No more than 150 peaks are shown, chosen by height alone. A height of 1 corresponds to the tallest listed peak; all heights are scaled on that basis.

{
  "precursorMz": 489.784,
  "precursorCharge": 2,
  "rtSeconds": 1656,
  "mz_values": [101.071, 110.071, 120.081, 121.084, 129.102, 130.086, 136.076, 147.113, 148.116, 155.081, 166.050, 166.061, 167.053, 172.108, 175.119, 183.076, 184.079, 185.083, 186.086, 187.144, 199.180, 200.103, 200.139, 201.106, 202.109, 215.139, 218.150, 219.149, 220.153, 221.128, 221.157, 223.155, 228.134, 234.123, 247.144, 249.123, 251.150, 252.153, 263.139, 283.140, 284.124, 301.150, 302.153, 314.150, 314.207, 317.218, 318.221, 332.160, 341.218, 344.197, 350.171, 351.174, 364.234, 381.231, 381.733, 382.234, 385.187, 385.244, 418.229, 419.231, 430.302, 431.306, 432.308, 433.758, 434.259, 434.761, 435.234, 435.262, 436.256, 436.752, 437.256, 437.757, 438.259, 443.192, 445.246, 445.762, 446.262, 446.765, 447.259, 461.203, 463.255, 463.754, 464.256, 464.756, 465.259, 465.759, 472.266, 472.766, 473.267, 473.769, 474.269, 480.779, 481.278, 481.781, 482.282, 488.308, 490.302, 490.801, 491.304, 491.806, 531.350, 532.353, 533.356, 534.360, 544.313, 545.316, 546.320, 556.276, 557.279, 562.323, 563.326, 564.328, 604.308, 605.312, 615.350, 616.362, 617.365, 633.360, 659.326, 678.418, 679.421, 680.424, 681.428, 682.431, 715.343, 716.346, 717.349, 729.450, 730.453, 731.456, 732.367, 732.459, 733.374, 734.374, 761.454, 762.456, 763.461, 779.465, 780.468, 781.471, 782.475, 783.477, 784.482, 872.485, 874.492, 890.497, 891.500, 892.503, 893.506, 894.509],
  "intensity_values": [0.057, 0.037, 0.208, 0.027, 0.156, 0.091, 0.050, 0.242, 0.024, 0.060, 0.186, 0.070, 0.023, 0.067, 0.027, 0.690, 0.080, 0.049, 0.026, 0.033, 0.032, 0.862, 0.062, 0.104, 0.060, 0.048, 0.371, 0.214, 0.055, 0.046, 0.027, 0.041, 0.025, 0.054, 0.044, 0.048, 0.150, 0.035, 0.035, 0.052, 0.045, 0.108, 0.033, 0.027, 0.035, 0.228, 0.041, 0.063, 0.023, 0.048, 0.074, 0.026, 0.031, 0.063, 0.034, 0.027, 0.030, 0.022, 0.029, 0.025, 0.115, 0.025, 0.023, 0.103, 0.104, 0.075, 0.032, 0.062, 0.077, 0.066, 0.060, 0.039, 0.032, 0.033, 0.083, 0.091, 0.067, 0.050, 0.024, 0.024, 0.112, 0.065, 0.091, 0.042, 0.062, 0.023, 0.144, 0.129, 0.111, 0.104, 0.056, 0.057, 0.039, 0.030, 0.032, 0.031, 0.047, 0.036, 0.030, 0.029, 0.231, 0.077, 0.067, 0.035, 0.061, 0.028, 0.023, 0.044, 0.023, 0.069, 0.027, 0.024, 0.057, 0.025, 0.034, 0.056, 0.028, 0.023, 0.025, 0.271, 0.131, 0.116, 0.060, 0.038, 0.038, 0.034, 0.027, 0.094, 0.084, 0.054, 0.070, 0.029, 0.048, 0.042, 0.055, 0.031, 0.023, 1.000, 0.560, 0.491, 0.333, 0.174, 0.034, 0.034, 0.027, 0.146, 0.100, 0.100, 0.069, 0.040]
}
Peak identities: 147.113 = y1; 218.150 = y2; 317.218 = y3; 430.302 = y4; 531.350 = y5; 678.418 = y6; 779.465 = y7; 200.103 = b2; 301.150 = b3; 129.102 = y1-H2O; 130.086 = y1-NH3; 200.139 = y2-H2O; 761.454 = y7-H2O; 381.231 = y7-H2O²⁺; 890.497 = y8-NH3; 183.076 = b2-NH3; 283.140 = b3-H2O; 284.124 = b3-NH3; 172.108 = a2; 480.779 = prec-H2O²⁺; 187.144 = int(TL-CO); 215.139 = int(TL); 221.128 = int(TF-CO); 249.123 = int(TF); 314.207 = int(TLV); 332.160 = int(TFT-H2O); 350.171 = int(TFT); 385.244 = int(TLVA); 463.255 = int(TFTL); 101.071 = Q immonium; 120.081 = F immonium; 121.084 = F immonium 13C; 148.116 = y1 13C; 184.079 = b2-NH3 13C; 201.106 = b2 13C; 302.153 = b3 13C; 318.221 = y3 13C; 351.174 = int(TFT) 13C; 381.733 = y7-H2O²⁺ 13C; 382.234 = y7-H2O²⁺ 13C2; 431.306 = y4 13C; 481.278 = prec-H2O²⁺ 13C; 481.781 = prec-H2O²⁺ 13C2; 482.282 = prec-H2O²⁺ 13C3; 532.353 = y5 13C; 679.421 = y6 13C; 680.424 = y6 13C2; 681.428 = y6 13C3; 762.456 = y7-H2O 13C; 763.461 = y7-H2O 13C2; 780.468 = y7 13C; 781.471 = y7 13C2; 782.475 = y7 13C3; 891.500 = y8-NH3 13C; 892.503 = y8-NH3 13C2; 893.506 = y8-NH3 13C3
Likeliest peptide: AQTFTLVAK
Match confidence: 99%
Elemental formula: C45H75N11O13 | Bond coverage: 7 of 8 | Protein: Thiol peroxidase (tpx, P0A864) | Position in protein: 25-33 | Measured neutral mass: 977.553 Da | Order not shown by the fragments: A1-Q2

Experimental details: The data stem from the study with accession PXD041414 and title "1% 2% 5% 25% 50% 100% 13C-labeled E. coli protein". The sample originates from Escherichia coli. The sample: material: cells; medium: M9 minimal medium with glucose; extract: TCA-acetone protein extract, FASP tryptic digest; treatment: 13C-glucose labelling; dose: 5% 13C atom abundance. The protease used was trypsin. MS instrument: Orbitrap Fusion | fragmentation: HCD.